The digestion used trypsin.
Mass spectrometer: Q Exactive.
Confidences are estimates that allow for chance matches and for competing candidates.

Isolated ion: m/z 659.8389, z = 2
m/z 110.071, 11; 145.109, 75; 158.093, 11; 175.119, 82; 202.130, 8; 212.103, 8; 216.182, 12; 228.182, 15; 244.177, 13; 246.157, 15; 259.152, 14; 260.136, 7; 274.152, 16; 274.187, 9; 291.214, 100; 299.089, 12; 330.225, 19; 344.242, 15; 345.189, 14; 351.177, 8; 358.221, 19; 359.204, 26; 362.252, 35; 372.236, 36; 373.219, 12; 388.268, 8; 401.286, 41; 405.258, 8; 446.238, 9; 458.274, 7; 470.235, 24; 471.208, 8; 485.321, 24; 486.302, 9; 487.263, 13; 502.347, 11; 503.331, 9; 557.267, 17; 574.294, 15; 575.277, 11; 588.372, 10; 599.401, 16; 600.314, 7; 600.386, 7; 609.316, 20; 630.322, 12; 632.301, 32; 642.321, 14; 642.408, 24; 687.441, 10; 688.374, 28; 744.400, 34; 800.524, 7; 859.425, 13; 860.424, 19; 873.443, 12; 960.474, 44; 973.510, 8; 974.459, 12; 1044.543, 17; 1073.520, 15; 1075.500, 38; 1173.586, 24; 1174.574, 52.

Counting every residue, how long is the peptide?
11 amino acid residues.

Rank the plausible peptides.
[iTRAQ4plex]-DVQGSLDLDGR
Estimated confidence: 95%

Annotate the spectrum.
175.119 -> y1, 575.277 -> y5, 960.474 -> y9, 260.136 -> b1, 359.204 -> b2, 487.263 -> b3, 744.400 -> b6, 859.425 -> b7, 158.093 -> y1-NH3, 557.267 -> y5-H2O, 470.235 -> b3-NH3, 145.109 -> tag ion

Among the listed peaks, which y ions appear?
y1, y5 and y9.